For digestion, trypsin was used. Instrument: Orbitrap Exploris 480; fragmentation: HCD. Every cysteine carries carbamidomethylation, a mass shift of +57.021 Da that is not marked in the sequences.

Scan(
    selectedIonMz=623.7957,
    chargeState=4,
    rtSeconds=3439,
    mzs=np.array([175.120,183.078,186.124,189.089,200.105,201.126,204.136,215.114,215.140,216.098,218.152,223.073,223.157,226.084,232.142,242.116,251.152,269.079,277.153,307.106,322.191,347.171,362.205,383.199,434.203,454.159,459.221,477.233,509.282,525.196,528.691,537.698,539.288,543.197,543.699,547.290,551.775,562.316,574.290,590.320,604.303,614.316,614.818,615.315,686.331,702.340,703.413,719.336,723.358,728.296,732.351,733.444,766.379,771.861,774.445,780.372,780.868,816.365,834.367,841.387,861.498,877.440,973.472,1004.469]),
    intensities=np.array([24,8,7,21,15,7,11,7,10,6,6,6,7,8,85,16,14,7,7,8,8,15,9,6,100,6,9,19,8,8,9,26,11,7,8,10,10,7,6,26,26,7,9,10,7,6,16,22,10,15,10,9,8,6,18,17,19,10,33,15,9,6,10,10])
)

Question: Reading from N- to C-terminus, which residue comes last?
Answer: Arginine [R].

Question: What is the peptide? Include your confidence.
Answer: STAQAELDHHLNQNVDDGISN[Deamidated]GR
Est. probability: 99%
Other possibilities: none found

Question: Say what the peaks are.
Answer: 434.203 y4 | 232.142 y2 | 834.367 y8 | 604.303 y6 | 175.120 y1 | 719.336 y7 | 189.089 b2 | 780.868 b14++ iso1 | 780.372 b14++ | 242.116 b3-H2O | 200.105 internal-AQ | 347.171 y3 | 251.152 internal-HL | 723.358 b13++ | 547.290 y5 | 459.221 b5 | 201.126 internal-IS | 215.114 y2-NH3 | 223.157 internal-HL-CO | 771.861 b14-NH3++ | 702.340 y19+++

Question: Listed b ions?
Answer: b2, b5, b13 and b14.

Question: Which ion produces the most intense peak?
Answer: The peak at m/z 434.203 is the ion y4, which here means the last 4 residues (SNGR), charge 1+.